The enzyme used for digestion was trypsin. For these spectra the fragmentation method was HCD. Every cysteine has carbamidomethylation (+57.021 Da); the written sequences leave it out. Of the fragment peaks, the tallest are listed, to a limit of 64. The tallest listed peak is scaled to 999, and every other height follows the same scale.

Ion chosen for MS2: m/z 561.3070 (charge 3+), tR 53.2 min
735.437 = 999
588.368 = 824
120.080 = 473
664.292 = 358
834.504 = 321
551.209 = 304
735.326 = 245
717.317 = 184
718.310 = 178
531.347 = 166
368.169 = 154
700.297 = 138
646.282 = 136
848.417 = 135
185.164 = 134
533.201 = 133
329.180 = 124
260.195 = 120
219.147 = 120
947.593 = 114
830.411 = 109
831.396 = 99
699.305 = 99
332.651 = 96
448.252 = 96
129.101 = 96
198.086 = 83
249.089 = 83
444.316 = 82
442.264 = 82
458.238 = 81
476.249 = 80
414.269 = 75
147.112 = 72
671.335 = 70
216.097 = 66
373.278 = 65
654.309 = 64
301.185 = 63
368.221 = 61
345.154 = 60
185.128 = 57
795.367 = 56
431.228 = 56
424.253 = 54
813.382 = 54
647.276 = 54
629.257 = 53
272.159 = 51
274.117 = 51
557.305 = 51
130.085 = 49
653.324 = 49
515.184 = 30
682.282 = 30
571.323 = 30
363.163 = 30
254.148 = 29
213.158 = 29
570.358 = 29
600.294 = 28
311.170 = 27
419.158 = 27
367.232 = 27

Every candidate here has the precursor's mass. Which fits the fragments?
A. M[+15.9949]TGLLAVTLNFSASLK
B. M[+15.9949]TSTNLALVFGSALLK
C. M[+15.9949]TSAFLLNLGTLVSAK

Answer: B

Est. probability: 99%
Matched peaks:
- 147.112: y1
- 260.195: y2
- 373.278: y3
- 444.316: y4
- 531.347: y5
- 588.368: y6
- 735.437: y7
- 368.221: y7 2+
- 834.504: y8
- 947.593: y9
- 249.089: b2
- 551.209: b5
- 664.292: b6
- 735.326: b7
- 848.417: b8
- 129.101: y1-H2O
- 130.085: y1-NH3
- 570.358: y6-H2O
- 419.158: b4-H2O
- 533.201: b5-H2O
- 600.294: b6-CH4SO
- 646.282: b6-H2O
- 671.335: b7-CH4SO
- 717.317: b7-H2O
- 718.310: b7-NH3
- 185.128: internal LA
- 185.164: internal LV-CO
- 198.086: internal TN-H2O
- 213.158: internal LV
- 216.097: internal TN
- 254.148: internal SAL-H2O
- 272.159: internal SAL
- 311.170: internal TNL-H2O
- 329.180: internal TNL
- 363.163: internal FGSA
- 120.080: imm F